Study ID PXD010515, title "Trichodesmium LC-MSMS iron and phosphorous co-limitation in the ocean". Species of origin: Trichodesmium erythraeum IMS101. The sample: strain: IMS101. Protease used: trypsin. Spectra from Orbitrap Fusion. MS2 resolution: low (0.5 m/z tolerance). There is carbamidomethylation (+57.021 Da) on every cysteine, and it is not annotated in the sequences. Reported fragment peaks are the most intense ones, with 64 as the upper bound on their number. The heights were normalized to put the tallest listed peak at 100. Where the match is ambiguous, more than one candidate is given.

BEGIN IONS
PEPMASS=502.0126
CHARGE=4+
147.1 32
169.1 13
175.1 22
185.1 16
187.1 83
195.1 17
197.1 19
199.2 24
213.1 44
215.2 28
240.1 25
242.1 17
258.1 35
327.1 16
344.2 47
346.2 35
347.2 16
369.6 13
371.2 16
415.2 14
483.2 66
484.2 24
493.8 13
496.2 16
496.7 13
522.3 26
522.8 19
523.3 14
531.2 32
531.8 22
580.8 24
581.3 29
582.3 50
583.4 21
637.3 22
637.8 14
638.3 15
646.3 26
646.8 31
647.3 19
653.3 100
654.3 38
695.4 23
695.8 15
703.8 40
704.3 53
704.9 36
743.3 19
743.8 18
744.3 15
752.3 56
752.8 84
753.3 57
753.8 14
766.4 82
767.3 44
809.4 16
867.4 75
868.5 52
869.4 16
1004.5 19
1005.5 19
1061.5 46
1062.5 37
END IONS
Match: SSTIIPDMVGHTIAVHNGR (firm, 99%)
Mods: none
Elemental formula: C85H141N27O27S
Precursor error: +0.1 ppm
Share of listed intensity explained: 55%
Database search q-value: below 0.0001
Organism: Trichodesmium erythraeum
Order not fixed by the main ion series: S1-I4, N17-G18
Identified fragments: a2 (147.1), y1 (175.1), y4^2+ (242.1), b3-18 (258.1), y6^2+ (327.1), y3 (346.2), b4-18 (371.2), y4 (483.2), y9-18^2+ (493.8), y10-18^2+ (522.3), y10^2+ (531.2), y11^2+ (580.8), y5 (582.3), y5 M+1 (583.4), y12-18^2+ (637.3), y12^2+ (646.8), y6 (653.3), y6 M+1 (654.3), y13^2+ (704.3), y14-18^2+ (743.3), y14^2+ (752.3), y7 (766.4), y7 M+1 (767.3), y15^2+ (809.4), y8 (867.4), y8 M+1 (868.5), y9 (1004.5), y10 (1061.5), y10 M+1 (1062.5)